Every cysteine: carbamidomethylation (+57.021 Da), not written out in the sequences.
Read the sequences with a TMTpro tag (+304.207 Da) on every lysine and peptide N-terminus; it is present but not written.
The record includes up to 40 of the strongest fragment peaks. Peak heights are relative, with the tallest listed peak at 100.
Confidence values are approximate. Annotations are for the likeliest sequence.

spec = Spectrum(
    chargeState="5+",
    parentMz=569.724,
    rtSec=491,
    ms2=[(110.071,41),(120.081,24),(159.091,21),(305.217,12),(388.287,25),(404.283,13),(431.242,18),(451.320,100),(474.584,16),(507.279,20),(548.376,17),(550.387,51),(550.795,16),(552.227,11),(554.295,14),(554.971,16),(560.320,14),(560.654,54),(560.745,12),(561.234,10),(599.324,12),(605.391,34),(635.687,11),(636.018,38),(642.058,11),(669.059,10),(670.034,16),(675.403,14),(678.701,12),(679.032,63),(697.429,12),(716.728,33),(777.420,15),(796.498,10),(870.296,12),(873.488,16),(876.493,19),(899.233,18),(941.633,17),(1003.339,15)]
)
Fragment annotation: 451.320: y1 +K, 550.387: y2 +V, 697.429: y3 +M(+15.99), 404.283: b1 +V, 777.420: b4 +CVN, 876.493: b5 +V, 507.279: b6²⁺ +H, 550.795: b7²⁺ +S, 560.654: b9³⁺ +FK, 636.018: b11³⁺ +PE, 679.032: b12³⁺ +E, 716.728: b13³⁺ +L, 110.071: imm(H), 120.081: imm(F)
Top hit: VCVNVHSFKPEELM(+15.99)VK, very high, 99%
Modifications: oxidation on M14
Calculated monoisotopic mass: 2843.5859 Da
From protein: Heat shock protein beta-8 (HSPB8, Q9UJY1)
Residues: 98-113
Observed mass: 2843.584 Da

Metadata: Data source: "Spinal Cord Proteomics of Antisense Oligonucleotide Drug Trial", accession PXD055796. Taxon: Homo sapiens. The sample: run type: fraction series; material: spinal cord tissue; extract: high-pH reversed-phase peptide fraction; fraction: 24. Enzyme: trypsin. Mass spectrometer: Orbitrap Astral. Fragmentation method: HCD.